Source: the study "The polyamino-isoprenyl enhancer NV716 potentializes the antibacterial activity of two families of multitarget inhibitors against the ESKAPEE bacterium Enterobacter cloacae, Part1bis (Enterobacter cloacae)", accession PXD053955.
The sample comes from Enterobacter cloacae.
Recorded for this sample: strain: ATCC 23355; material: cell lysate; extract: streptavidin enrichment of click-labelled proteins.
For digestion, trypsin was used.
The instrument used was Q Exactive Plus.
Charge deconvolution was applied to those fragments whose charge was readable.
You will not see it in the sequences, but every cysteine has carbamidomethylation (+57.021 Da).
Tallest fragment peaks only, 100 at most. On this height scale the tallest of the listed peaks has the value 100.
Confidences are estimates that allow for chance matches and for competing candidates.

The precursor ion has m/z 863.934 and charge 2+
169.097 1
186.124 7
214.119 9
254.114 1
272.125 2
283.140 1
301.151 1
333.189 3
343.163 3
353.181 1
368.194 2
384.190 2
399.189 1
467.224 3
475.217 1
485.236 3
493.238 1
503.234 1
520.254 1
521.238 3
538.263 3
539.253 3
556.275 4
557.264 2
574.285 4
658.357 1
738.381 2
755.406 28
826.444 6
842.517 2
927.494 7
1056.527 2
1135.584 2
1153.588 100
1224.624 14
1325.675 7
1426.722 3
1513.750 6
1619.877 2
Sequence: NVSTTAPETAPPVEGTR [confident]
Modified residues: none
Formula: C72H119N21O28
Matched intensity: 88%
Backbone bonds with an ion: 11 of 16
From protein: Uncharacterized protein (HWQ14_14685, A0A7H8UG53)
Location: 373-389
Neutral mass: 1725.853 Da
Order taken from the database: N1-V2, P12-E14, G15-R17
Peak labels: int(AP) 169.097, a2 186.124, b2 214.119, b3-H2O 283.140, b3 301.151, y3 333.189, b4-H2O 384.190, int(TAPE) 399.189, b5-H2O 485.236, y10-NH3++ 520.254, b6-H2O 556.275, b6-NH3 557.264, b6 574.285, y6 658.357, y7-NH3 738.381, y7 755.406, y8 826.444, y9 927.494, y10 1056.527, y11-H2O 1135.584, y11 1153.588, y12 1224.624, y13 1325.675, y14 1426.722, y15 1513.750